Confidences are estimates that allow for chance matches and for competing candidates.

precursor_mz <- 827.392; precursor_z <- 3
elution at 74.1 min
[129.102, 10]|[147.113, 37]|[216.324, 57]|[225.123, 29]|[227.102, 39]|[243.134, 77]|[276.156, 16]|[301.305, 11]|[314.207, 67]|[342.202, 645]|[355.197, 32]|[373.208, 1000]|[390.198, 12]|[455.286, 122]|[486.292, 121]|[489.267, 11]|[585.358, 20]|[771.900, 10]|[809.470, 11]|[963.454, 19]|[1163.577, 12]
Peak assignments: y1-H2O = 129.102, y1 = 147.113, y2 = 276.156, y3 = 390.198, y4 = 489.267, y9 = 963.454, y11 = 1163.577
Call: TMQAARCPTDELSLSNCAVVNEK 90%
PTMs: none
Bond coverage: 6 of 22
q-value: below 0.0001
Source protein: Vesicle-fusing ATPase (Nsf, P46460)
Residues: 5-27
Measured neutral mass: 2479.154 Da
Residues the ladder does not order: T1-L12, S13-L14, S15-V19

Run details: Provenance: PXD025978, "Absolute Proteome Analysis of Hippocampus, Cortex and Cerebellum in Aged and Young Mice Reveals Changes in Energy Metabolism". Origin (species): Mus musculus. Recorded for this sample: strain: C57BL/10J; extract: SDS lysate, MED FASP LysC and trypsin digest. Protein digestion was performed with trypsin. Instrument: Q Exactive HF, HCD.